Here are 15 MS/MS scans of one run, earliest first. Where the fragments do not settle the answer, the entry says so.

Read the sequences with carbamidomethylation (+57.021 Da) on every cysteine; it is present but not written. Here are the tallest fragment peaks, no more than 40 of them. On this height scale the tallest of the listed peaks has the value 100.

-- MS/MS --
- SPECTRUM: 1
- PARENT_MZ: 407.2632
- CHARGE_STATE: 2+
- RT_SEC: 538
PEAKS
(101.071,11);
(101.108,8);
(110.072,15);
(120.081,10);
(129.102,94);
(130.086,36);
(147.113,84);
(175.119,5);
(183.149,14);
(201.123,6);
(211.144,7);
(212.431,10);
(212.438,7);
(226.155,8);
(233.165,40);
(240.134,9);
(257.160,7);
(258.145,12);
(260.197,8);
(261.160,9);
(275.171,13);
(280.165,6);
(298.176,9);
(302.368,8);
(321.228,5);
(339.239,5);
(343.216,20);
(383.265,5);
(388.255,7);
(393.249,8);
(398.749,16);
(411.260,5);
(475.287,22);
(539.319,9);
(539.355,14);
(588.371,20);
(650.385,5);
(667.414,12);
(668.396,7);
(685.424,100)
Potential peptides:
- KEPLAKK	about even
- PTVKLQK	less likely
Another sequence also explains some of the peaks.
Peak annotations (top candidate): a1 101.108; y1-H2O 129.102; y1-NH3 130.086; y1 147.113; int(PL-CO) 183.149; int(PL) 211.144; b2-H2O 240.134; b2 258.145; b5-H2O^2 261.160; y6^2 343.216; parent-NH3^2 398.749; b5 539.319; y5-NH3 539.355; b6-NH3 650.385; b6 667.414; y6-NH3 668.396; y6 685.424

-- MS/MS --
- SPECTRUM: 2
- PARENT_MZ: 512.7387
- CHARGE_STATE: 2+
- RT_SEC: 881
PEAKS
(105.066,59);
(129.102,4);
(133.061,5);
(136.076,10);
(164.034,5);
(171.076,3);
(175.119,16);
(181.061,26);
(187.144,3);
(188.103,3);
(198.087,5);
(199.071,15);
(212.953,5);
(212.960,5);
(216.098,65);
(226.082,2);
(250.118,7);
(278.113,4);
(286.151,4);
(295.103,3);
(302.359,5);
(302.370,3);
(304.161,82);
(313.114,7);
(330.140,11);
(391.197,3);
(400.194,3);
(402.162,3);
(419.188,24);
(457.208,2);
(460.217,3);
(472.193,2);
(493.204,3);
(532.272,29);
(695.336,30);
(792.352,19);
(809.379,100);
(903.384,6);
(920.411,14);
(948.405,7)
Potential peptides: none found

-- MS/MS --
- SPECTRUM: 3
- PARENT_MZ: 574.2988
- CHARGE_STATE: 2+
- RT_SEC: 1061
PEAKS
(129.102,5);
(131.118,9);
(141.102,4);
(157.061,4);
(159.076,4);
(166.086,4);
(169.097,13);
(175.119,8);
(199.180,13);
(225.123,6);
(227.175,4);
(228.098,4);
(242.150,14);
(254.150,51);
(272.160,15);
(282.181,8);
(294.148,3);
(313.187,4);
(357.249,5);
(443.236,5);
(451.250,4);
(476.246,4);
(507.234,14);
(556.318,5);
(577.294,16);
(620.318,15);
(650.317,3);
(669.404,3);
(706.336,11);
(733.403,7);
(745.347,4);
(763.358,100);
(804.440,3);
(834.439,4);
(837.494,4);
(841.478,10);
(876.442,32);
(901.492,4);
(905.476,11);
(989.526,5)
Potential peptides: unidentified

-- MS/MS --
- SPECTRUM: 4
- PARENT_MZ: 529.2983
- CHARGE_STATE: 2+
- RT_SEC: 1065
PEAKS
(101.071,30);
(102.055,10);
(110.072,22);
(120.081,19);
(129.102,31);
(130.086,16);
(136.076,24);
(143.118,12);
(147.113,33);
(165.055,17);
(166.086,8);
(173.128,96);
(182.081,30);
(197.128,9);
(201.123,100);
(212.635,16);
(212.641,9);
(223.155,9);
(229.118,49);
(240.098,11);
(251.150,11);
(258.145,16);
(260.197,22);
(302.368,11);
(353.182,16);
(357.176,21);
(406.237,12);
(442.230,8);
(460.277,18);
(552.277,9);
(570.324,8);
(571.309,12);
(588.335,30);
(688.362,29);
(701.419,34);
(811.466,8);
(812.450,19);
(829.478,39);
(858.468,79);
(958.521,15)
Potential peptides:
- VEQALQEIK	more likely than not
Peak annotations: imm. Q 101.071; imm. E 102.055; y1-H2O 129.102; y1-NH3 130.086; y1 147.113; a2 201.123; b2 229.118; y2 260.197; b3 357.176; y7-H2O^2 406.237; int(EQAL) 442.230; y6 701.419; y7-H2O 811.466; y7-NH3 812.450; y7 829.478; y8 958.521

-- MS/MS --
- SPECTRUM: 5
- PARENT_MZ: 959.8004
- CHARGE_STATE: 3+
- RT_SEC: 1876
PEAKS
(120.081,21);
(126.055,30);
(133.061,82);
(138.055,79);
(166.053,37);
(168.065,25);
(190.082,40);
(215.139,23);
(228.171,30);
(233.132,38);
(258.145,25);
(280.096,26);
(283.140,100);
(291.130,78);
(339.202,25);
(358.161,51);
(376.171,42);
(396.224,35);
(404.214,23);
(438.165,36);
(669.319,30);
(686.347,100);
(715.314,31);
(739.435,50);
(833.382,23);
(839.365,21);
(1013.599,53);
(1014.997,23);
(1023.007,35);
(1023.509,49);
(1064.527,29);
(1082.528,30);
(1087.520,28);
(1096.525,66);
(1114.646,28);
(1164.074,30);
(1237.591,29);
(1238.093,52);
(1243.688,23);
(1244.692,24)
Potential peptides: none found

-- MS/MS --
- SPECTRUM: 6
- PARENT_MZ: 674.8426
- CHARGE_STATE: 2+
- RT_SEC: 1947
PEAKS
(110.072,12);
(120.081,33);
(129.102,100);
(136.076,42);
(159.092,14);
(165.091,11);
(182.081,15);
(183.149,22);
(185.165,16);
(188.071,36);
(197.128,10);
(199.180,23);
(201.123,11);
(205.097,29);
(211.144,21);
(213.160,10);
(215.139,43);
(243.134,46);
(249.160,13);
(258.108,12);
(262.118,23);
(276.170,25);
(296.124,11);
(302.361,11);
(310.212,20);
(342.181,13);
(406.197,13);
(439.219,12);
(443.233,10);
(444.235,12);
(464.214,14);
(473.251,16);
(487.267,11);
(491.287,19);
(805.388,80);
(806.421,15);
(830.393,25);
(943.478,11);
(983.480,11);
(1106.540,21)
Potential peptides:
- IEYIYEVYEK	about even
Peak annotations: y1-H2O 129.102; imm. Y 136.076; a2 215.139; b2 243.134; b3 406.197; y3 439.219; y6 830.393; y7 943.478; y8 1106.540

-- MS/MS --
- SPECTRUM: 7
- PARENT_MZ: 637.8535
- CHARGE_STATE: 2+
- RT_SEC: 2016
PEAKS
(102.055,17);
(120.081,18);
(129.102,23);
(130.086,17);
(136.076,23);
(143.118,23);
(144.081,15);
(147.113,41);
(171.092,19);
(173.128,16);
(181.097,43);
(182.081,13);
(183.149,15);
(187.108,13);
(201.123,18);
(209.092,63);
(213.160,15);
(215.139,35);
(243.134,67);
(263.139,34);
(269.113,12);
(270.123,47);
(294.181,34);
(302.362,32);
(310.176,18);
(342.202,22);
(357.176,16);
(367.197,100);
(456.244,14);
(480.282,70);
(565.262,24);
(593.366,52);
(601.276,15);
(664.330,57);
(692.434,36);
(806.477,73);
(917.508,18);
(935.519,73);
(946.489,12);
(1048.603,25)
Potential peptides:
- EPIENVIIGYK	almost certain
Molecular formula: C59H95N13O18
Source protein: Sel1 repeat family protein (hcpD, A0A378K3X9)
Protein positions: 29-39
Peak annotations: a1 102.055; y1-H2O 129.102; y1-NH3 130.086; imm. Y 136.076; y1 147.113; b2-H2O 209.092; int(VI) 213.160; int(IE-CO) 215.139; int(IE) 243.134; y2 310.176; int(IEN) 357.176; y3 367.197; int(IENV) 456.244; y4 480.282; b5-H2O 565.262; y5 593.366; b6-H2O 664.330; y6 692.434; y7 806.477; y8-H2O 917.508; y8 935.519; y9 1048.603

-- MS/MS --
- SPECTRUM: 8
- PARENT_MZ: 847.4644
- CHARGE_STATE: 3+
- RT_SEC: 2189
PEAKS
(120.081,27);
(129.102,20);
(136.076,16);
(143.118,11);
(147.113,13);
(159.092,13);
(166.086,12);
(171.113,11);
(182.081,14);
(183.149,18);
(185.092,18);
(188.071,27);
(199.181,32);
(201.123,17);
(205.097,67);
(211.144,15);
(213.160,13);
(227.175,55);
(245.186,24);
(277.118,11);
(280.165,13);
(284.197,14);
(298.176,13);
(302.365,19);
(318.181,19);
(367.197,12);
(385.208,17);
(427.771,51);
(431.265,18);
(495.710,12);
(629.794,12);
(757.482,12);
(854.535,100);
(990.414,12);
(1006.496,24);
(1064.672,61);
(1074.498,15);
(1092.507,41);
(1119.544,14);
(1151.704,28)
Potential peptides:
- LSNPQHQESAPSISPLPPSSILLK	highly likely
Molecular formula: C113H186N30O36
Peak annotations: y1-H2O 129.102; y1 147.113; b2 201.123; int(PSI-H2O) 280.165; int(PSI) 298.176; int(PSIS) 385.208; y8^2 427.771; b12-H2O^2 629.794; y7 757.482; y8 854.535; y10 1064.672; b10-H2O 1074.498; b10 1092.507; y11 1151.704

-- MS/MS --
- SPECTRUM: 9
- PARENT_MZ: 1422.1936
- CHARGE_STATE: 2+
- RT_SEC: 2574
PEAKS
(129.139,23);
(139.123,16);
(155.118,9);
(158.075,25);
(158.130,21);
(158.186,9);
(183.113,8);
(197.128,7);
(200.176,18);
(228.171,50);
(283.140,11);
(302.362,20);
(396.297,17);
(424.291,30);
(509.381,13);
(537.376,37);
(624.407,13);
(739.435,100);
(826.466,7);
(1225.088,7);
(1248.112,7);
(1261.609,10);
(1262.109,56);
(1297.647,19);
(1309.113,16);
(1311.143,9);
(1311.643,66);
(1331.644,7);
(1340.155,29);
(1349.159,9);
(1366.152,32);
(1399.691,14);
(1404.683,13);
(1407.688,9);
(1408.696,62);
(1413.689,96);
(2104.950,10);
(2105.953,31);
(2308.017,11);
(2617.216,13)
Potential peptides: none found

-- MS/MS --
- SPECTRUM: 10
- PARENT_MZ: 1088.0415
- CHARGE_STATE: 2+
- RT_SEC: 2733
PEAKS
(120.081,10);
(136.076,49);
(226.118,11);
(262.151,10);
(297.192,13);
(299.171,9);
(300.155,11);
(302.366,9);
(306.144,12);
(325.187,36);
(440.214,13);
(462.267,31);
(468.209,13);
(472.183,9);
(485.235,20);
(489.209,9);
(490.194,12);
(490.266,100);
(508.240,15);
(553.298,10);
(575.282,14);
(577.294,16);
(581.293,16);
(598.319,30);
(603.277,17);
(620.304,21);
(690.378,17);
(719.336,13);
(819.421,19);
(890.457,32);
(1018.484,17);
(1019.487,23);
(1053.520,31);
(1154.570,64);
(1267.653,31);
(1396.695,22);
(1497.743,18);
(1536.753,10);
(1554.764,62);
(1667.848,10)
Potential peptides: unidentified

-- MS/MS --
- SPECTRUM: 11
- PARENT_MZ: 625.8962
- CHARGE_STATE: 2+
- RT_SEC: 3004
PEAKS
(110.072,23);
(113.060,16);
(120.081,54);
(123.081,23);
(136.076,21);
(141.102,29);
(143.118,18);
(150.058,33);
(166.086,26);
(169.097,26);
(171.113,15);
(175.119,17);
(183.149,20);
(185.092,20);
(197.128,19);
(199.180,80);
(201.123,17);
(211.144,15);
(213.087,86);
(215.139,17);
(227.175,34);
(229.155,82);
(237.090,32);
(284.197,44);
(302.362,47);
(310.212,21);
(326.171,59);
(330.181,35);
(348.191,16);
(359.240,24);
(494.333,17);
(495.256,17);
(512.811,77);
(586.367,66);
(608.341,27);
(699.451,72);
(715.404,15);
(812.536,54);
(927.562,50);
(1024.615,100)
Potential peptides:
- ILPDIINIIAR	about even
- LLPDIINIIAR	about even
The I/L forms fit the peaks equally well.
Peak annotations (top candidate): y1 175.119; a2 199.180; b2 227.175; int(LPD) 326.171; y3 359.240; y9^2 512.811; y5 586.367; y6 699.451; y7 812.536; y8 927.562; y9 1024.615

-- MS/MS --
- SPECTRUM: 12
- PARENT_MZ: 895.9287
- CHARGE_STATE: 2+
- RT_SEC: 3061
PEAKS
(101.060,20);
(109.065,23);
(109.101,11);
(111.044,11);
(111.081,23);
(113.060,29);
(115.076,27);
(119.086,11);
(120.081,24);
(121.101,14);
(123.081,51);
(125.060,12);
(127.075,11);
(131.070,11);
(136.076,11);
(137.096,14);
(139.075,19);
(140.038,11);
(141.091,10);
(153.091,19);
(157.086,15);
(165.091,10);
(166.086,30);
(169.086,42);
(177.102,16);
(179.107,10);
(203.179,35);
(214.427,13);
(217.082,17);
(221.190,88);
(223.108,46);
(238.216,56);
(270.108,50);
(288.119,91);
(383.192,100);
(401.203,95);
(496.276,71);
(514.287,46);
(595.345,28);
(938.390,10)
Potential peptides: no confident match

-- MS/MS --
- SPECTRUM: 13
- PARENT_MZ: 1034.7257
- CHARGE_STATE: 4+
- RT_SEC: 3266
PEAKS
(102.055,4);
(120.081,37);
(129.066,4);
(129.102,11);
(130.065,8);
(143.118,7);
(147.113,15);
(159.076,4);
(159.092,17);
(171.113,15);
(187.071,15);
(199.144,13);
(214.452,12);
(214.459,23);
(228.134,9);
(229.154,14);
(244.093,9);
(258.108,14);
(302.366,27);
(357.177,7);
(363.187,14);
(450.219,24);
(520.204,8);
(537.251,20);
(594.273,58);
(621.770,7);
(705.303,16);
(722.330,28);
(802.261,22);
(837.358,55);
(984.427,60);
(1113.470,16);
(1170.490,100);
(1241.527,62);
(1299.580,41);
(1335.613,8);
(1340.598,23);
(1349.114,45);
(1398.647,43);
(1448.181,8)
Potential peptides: no confident match

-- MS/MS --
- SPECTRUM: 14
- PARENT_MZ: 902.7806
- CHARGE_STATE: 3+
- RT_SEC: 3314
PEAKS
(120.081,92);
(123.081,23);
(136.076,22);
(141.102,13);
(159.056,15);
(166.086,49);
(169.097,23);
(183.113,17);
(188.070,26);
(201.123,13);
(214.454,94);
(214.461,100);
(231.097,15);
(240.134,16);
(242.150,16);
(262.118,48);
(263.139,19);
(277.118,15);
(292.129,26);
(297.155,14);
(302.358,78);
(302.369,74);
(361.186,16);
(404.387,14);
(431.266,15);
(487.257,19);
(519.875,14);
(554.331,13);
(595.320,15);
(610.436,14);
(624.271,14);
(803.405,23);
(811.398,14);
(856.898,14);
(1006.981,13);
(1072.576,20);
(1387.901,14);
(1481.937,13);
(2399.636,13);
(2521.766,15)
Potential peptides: no peptide assigned

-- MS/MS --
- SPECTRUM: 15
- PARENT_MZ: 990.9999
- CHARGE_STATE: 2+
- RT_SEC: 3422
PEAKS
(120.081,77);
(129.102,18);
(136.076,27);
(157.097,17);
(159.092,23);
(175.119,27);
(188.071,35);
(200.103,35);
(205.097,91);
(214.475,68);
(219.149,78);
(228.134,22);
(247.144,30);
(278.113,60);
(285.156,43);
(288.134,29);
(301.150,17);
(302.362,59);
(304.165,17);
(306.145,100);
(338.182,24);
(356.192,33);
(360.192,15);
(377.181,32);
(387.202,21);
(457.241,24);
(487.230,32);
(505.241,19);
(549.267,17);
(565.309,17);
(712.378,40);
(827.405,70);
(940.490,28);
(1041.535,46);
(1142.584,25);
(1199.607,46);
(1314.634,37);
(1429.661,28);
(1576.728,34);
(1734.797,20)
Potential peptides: unknown
Some peaks fit a peptide that may have been co-isolated: VFGTFDDGTTIDFNIYR/2 at m/z 990.97, with y1 175.119; b2 247.144; b3 304.165; y2 338.182; y4 565.309; y5 712.378; y6 827.405; y7 940.490; y8 1041.535; y9 1142.584; y10 1199.607; y11 1314.634; y12 1429.661; y13 1576.728; y15 1734.797

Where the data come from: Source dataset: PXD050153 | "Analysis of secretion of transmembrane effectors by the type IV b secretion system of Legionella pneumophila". Sample: Legionella pneumophila. Proteins were cut into peptides with trypsin. The peptide ions were fragmented by HCD; the mass spectrometer was Q Exactive.